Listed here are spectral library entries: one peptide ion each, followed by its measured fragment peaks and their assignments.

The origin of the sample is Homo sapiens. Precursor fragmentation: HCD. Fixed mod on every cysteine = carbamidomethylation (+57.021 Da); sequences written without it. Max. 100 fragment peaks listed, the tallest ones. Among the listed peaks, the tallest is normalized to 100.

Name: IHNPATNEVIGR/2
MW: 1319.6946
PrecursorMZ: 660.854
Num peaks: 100
101.071 2
110.063 2
110.072 44 H immonium
112.087 2 R-NH3 immonium
115.087 1
120.081 2
127.087 2
129.102 15
130.065 2
130.086 2
136.076 4
138.066 2
141.102 2
143.118 1
145.061 1
147.113 8
155.093 1
157.109 1 y1-H2O
158.092 7 y1-NH3
166.061 33
167.093 1
175.119 34 y1
178.134 3
204.134 5
207.088 2
209.104 1
212.102 2 internal NP
215.139 2
218.058 1
221.445 11
223.156 11 a2
224.115 1 internal HN-CO
229.091 1
232.138 4 y2
234.123 16
235.083 4
250.165 6
251.150 79 b2
252.109 19 internal HN
255.145 1
263.080 1
272.170 1
280.103 2
285.132 1
295.149 8
304.817 2
312.178 24
328.124 2
345.223 1 y3
347.185 4 b3-H2O
348.166 2 b3-NH3
356.120 5
364.163 9
365.193 33 b3
373.145 7
424.184 2
435.199 2
441.155 4
441.217 2
444.291 3 y4
452.173 1
478.757 2 y9^2
486.173 2
503.214 1
513.229 1 internal PATNE
517.007 1
538.376 1
570.281 7
583.238 2
593.272 11
595.270 1
597.310 43
600.251 2
601.262 2
604.311 10 y11^2
609.795 2
625.252 5
626.242 6
627.273 2
631.795 1
639.342 2
643.263 21
687.372 2 y6
706.352 9
788.428 8 y7
817.387 6
835.401 16
845.383 1
859.456 7 y8
860.470 1
878.394 1
939.486 4 y9-NH3
948.472 5
956.516 100 y9
958.509 6
1052.557 2 y10-H2O
1053.529 7 y10-NH3
1070.558 73 y10
1081.520 2
1233.255 1
Confidence: firm, 99%